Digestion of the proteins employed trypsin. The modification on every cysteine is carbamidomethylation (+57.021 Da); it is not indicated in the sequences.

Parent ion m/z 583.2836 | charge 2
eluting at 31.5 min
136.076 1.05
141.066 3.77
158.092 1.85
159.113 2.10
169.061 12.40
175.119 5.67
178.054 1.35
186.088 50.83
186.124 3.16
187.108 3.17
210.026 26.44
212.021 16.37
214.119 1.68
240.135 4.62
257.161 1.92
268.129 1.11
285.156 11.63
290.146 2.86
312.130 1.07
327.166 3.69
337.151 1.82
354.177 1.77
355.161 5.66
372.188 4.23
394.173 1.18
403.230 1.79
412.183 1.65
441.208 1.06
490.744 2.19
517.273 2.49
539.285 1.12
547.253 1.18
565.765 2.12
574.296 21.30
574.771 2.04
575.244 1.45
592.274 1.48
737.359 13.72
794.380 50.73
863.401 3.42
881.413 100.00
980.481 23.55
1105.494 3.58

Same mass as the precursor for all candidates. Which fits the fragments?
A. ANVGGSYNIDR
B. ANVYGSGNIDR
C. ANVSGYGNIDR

Option C.

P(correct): 0.99
Marked peaks: 175.119 y1 | 290.146 y2 | 403.230 y3 | 517.273 y4 | 574.296 y5 | 737.359 y6 | 794.380 y7 | 881.413 y8 | 441.208 y8^2+ | 980.481 y9 | 490.744 y9^2+ | 186.088 b2 | 285.156 b3 | 372.188 b4 | 592.274 b6 | 863.401 y8-H2O | 169.061 b2-NH3 | 268.129 b3-NH3 | 354.177 b4-H2O | 355.161 b4-NH3 | 412.183 b5-NH3 | 575.244 b6-NH3 | 158.092 a2 | 257.161 a3 | 574.771 p-NH3^2+ | 159.113 internal VS-CO | 186.124 internal NV-CO | 187.108 internal VS | 214.119 internal NV | 136.076 imm Y